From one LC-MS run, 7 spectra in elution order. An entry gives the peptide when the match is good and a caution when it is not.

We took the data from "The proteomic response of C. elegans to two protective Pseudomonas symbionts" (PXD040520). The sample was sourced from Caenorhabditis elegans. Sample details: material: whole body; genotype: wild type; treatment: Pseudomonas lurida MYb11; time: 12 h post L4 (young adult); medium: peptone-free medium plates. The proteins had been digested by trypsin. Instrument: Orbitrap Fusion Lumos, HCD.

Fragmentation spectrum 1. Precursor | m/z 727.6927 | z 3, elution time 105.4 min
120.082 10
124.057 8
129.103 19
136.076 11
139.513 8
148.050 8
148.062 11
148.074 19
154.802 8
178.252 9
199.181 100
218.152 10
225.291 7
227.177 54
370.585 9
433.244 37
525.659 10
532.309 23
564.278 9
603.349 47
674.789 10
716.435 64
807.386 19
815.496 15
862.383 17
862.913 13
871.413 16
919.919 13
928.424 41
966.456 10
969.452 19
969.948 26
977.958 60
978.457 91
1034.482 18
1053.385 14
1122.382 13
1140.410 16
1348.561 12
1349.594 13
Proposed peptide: LIVDQSEQDDNSVIAVSQAK with a sodium ion in place of a proton (+21.982 Da); the site is not settled - 90%
Observed mass: 2180.056 Da
Peak identities: 129.103 is y1-H2O, 199.181 is a2, 218.152 is y2, 227.177 is b2, 433.244 is y4, 532.309 is y5, 603.349 is y6, 716.435 is y7, 807.386 is b7, 815.496 is y8, 919.919 is y17-NH3++, 928.424 is y17++, 969.452 is y18-NH3++, 969.948 is y18-NH3++ 13C, 977.958 is y18++, 978.457 is y18++ 13C, 1348.561 is b12-H2O

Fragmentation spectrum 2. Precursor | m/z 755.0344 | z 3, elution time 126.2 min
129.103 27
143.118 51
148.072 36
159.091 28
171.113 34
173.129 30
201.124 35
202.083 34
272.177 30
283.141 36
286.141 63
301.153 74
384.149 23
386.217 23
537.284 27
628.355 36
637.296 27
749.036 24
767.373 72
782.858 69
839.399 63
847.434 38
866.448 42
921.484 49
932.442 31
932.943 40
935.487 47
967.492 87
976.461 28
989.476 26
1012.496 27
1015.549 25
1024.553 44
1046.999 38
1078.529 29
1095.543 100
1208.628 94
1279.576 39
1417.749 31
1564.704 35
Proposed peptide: GIDLWIGEVSAKDDVEGDESK isolated at M+1 - 90%
Calculated monoisotopic mass: 2261.0699 Da | Explained intensity: 31% | Bond coverage: 6 of 20 | Observed mass: 2262.081 Da (M+1 peak)
Peak identities: 129.103 is y1-H2O, 143.118 is a2, 159.091 is W immonium, 171.113 is b2, 286.141 is b3, 782.858 is y15++, 839.399 is y16++, 866.448 is b8-H2O, 932.442 is y17++, 932.943 is y17++ 13C, 1279.576 is y12, 1564.704 is y15

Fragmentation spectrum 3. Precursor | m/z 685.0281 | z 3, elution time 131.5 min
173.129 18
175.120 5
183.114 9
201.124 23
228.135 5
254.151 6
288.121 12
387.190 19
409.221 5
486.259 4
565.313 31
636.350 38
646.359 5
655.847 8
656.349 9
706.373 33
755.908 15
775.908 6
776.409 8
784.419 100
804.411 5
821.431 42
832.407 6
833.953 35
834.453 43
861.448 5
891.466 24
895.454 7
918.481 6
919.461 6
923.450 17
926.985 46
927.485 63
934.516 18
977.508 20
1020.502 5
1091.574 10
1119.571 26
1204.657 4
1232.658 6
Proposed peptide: no confident match
Observed mass: 2052.062 Da

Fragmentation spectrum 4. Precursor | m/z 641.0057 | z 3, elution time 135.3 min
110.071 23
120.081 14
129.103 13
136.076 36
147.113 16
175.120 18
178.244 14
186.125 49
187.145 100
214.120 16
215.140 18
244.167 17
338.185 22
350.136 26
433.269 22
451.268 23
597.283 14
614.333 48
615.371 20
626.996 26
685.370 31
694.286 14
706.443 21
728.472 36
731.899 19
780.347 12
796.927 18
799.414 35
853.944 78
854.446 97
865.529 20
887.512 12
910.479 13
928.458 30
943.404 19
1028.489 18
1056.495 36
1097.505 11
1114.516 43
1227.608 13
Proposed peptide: TLDEEVAYLHLAQLGVK with a sodium ion in place of a proton (+21.982 Da) (unlocalised) - 90%
Observed mass: 1919.995 Da
Peak identities: 110.071 is H immonium, 129.103 is y1-H2O, 136.076 is Y immonium, 147.113 is y1, 187.145 is a2, 215.140 is b2, 433.269 is y8++, 597.283 is b10++, 728.472 is y7, 731.899 is y13++, 780.347 is b7, 853.944 is y15++, 854.446 is y15++ 13C, 865.529 is y8, 910.479 is y16++, 943.404 is b8, 1028.489 is a9, 1056.495 is b9

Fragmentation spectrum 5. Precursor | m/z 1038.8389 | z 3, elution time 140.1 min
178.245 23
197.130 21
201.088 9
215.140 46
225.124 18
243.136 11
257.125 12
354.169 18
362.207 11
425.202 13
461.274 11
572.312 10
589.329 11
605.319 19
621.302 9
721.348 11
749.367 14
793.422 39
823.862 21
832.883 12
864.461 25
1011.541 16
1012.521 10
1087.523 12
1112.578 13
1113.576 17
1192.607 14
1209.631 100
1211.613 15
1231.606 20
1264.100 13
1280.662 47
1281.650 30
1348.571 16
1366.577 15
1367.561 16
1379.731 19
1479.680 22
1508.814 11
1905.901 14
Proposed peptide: EIEAEQQLSSDNLQGAVAPTFAGFQVTNK with a sodium ion in place of a proton (+21.982 Da); the site is not settled - 90%
Observed mass: 3113.495 Da
Peak identities: 201.088 is int. EA, 215.140 is a2, 225.124 is b2-H2O, 243.136 is b2, 257.125 is int. QQ, 354.169 is b3-H2O, 362.207 is y3, 425.202 is b4-H2O, 461.274 is y4, 572.312 is y5-NH3, 589.329 is y5, 605.319 is y11++, 621.302 is int. PTFAGF, 793.422 is y7, 864.461 is y8, 1011.541 is y9, 1087.523 is y21++, 1112.578 is y10, 1113.576 is y10 13C, 1192.607 is y11-NH3, 1209.631 is y11, 1280.662 is y12, 1348.571 is b12-H2O, 1366.577 is b12, 1379.731 is y13, 1479.680 is b13, 1905.901 is b18

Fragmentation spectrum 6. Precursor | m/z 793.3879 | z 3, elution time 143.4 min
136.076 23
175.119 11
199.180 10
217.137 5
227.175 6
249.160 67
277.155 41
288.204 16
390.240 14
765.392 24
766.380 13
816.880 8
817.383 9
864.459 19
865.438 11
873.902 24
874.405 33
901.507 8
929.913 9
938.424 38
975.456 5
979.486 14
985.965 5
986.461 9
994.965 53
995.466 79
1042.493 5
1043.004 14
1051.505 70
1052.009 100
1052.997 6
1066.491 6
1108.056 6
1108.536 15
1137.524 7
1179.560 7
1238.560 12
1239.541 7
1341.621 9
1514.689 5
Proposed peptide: no confident match
Observed mass: 2377.142 Da

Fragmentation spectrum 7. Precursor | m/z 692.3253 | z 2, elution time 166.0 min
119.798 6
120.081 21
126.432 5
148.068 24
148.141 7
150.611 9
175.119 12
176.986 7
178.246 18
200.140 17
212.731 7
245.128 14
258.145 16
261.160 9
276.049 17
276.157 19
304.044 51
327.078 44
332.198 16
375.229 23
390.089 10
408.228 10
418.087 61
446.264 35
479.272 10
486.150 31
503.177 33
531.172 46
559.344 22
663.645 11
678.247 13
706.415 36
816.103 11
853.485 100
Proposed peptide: C(+39.99)C(+57.02)NIFFLAVEK - 90%
Calculated monoisotopic mass: 1382.6363 Da | Precursor mass error: -0.2 ppm | Explained intensity: 71% | Bond coverage: 8 of 10 | Observed mass: 1382.636 Da
Peak identities: 120.081 is F immonium, 258.145 is y2-H2O, 261.160 is int. IF, 276.049 is a2, 276.157 is y2, 304.044 is b2, 332.198 is int. FLA, 375.229 is y3, 390.089 is a3, 408.228 is int. IFF, 418.087 is b3, 446.264 is y4, 479.272 is int. FFLA, 503.177 is a4, 531.172 is b4, 559.344 is y5, 678.247 is b5, 706.415 is y6, 853.485 is y7